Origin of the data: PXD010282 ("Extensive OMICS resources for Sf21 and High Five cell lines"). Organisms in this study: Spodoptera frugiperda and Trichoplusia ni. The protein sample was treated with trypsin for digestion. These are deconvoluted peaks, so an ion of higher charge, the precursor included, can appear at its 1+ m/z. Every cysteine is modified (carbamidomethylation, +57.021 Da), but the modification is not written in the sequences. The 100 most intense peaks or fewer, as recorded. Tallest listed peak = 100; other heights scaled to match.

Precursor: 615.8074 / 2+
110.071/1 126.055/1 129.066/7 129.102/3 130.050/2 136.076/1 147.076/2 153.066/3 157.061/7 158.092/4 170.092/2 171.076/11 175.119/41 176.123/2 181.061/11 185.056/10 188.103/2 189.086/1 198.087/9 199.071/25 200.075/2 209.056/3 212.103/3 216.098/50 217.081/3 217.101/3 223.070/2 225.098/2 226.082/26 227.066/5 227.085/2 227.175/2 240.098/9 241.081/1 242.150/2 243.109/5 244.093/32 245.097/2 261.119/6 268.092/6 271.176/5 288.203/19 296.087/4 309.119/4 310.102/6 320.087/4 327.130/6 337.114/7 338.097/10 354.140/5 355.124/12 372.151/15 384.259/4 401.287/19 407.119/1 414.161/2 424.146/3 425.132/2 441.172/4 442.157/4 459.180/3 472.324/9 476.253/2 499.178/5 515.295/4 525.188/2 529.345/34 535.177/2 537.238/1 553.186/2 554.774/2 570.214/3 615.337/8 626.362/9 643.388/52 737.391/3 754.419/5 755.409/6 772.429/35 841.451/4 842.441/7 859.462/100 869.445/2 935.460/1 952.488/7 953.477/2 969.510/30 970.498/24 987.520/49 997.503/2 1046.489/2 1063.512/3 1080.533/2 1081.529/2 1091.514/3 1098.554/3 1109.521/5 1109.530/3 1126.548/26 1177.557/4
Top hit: NEQSENGALLR, 99%
Theoretical neutral mass: 1229.6000 Da; Share of listed intensity explained: 74%; Backbone bonds with an ion: 9 of 10; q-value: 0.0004; Order taken from the database: N1-E2
Peak assignments:
y8	859.46
y6	643.39
a2	216.10
y9	987.52
y1	175.12
y7	772.43
y5	529.35
b2	244.09
y9-H2O	969.51
b2-H2O	226.08
int. SE-H2O	199.07
y9-NH3	970.50
y3	401.29
y2	288.20
b3	372.15
b3-NH3	355.12
y6-NH3	626.36
y4	472.32
int. GA	129.07
y8-NH3	842.44
y7-NH3	755.41
y2-NH3	271.18
y7-H2O	754.42
b3-H2O	354.14
int. NGA	243.11
b2-NH3	227.07
y8-H2O	841.45
y3-NH3	384.26
b4-NH3	442.16
b4-H2O	441.17
y1-NH3	158.09
b4	459.18
a2 13C	217.10
b5-H2O	570.21
int. SE	217.08
y10-H2O	1098.55
b2 13C	245.10
y1 13C	176.12
int. GAL	242.15
int. SE-H2O 13C	200.08
b2-H2O 13C	227.09
int. LL	227.18
int. SE-CO	189.09